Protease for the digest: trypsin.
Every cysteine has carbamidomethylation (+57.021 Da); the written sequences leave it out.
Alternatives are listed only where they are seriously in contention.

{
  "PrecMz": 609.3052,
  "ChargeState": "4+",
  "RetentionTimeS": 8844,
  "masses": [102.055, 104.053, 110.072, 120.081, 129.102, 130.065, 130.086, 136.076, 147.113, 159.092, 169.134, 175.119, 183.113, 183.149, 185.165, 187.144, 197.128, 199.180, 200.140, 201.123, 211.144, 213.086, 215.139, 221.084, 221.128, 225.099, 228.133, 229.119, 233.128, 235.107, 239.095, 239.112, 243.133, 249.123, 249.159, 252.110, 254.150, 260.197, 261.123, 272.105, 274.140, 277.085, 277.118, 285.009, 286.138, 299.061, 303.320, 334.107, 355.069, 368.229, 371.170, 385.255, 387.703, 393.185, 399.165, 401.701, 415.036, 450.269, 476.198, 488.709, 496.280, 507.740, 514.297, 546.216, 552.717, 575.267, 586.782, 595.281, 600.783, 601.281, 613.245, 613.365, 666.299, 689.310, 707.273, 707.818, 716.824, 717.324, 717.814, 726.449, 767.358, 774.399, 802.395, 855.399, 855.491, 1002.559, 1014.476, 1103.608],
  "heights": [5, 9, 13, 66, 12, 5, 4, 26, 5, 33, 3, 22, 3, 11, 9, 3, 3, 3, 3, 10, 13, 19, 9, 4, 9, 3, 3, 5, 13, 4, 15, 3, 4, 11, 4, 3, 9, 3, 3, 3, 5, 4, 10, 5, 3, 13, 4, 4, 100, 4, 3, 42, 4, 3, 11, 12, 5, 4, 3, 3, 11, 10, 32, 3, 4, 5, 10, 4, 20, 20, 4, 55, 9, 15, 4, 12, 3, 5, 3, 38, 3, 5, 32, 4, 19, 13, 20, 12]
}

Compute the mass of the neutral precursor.
Multiplying (m/z − 1.00728) by 4 gives a neutral mass of 2433.192 Da.

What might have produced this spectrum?
SHHNVGGLPDWMTFELVEPLR [99%]

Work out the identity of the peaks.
[(175.119, "y1"), (385.255, "y3"), (514.297, "y4"), (613.365, "y5"), (726.449, "y6"), (855.491, "y7"), (1002.559, "y8"), (1103.608, "y9"), (225.099, "b2"), (476.198, "b4"), (575.267, "b5"), (689.310, "b7"), (802.395, "b8"), (401.701, "b8(2+)"), (1014.476, "b10"), (507.740, "b10(2+)"), (600.783, "b11(2+)"), (666.299, "b12(2+)"), (716.824, "b13(2+)"), (368.229, "y3-NH3"), (393.185, "b8-NH3(2+)"), (707.818, "b13-H2O(2+)"), (774.399, "a8"), (183.149, "int LP-CO"), (201.123, "int VE-CO"), (211.144, "int LP"), (213.086, "int PD"), (215.139, "int EL-CO"), (221.128, "int TF-CO"), (228.133, "int GGL"), (229.119, "int VE"), (243.133, "int EL"), (249.123, "int TF"), (252.110, "int HN"), (277.118, "int FE"), (399.165, "int PDW"), (102.055, "imm. E"), (104.053, "imm. M"), (110.072, "imm. H"), (120.081, "imm. F"), (159.092, "imm. W"), (601.281, "b11(2+)+i"), (717.324, "b13(2+)+i")]

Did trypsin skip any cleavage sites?
None present.